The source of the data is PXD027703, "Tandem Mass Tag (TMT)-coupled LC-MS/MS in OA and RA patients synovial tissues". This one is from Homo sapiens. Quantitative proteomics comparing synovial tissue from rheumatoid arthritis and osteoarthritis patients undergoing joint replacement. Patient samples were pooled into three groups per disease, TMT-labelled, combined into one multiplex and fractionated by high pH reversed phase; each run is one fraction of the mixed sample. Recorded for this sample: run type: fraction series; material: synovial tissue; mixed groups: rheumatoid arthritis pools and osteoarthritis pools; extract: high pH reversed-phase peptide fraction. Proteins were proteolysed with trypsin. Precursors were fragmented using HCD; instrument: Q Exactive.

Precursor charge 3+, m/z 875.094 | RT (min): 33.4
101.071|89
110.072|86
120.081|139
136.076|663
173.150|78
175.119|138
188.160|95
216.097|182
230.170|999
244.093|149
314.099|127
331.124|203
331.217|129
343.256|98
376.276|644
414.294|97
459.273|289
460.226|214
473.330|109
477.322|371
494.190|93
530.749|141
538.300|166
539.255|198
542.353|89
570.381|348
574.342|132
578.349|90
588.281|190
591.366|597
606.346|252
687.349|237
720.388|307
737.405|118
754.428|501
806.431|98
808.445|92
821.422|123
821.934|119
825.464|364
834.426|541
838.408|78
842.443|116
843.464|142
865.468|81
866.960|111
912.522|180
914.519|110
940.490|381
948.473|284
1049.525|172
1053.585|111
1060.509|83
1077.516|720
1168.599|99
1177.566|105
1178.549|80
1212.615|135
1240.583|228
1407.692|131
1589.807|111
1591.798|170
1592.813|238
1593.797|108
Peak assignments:
ion	m/z
y1 +K(tmt)	376.276
y2 +T	477.322
y3 +N	591.366
y4 +Y	754.428
y5 +A	825.464
y6 +D	940.490
y7 +L	1053.585
y8 +D	1168.599
y12++	838.408
b1 +(tmt)-T	331.217
b2 +Q	459.273
b3 +F	606.346
b4 +N	720.388
b5 +N	834.426
b6 +N	948.473
b7 +E	1077.516
b8 +Y	1240.583
y3-NH3	574.342
y4-NH3	737.405
y5-NH3	808.445
a3	578.349
a5	806.431
a7	1049.525
internal-SQ	216.097
internal-NE	244.093
internal-SQD	331.124
internal-NEYS	494.190
imm Q	101.071
imm F	120.081
imm Y	136.076
tag ion	230.170
Candidates:
  (tmt)-TQFNNNEYSQDLDAYNTK(tmt): 0.99
Elemental formula: C108[13C]8H173N27[15N]2O40
Theoretical neutral mass: 2622.2604 Da
Intensity explained: 67%
Backbone bonds with an ion: 16 of 17
Taxon: Homo sapiens
Neutral mass: 2622.260 Da